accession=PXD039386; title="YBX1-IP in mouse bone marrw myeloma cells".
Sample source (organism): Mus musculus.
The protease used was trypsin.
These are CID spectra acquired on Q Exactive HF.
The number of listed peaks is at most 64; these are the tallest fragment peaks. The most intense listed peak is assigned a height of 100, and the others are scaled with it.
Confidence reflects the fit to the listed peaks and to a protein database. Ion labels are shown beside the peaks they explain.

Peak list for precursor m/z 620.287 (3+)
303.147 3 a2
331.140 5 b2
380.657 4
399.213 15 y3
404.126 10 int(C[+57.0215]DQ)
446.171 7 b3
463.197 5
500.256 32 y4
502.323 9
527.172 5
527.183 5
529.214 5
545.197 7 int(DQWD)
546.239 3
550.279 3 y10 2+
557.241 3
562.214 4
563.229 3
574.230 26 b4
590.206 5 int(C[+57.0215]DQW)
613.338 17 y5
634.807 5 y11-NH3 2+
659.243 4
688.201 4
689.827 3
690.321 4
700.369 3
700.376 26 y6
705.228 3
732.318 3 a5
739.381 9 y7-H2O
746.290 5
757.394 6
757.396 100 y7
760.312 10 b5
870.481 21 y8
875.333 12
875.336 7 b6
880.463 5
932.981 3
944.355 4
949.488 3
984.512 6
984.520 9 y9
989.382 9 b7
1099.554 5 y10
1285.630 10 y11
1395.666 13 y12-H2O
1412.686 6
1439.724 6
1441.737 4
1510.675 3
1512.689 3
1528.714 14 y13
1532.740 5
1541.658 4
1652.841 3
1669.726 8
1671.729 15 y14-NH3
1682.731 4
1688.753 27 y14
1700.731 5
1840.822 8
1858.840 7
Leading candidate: [+57.0215]-IC[+57.0215]DQWDNLGSLTHSR
Chance of being right: 85%
PTMs: carbamidomethylation on the N-terminus and carbamidomethylation on C2
Chemical formula: C77H119N25O27S
Share of listed intensity explained: 70%
Precursor neutral mass: 1857.839 Da
Order not shown by the fragments: H13-R15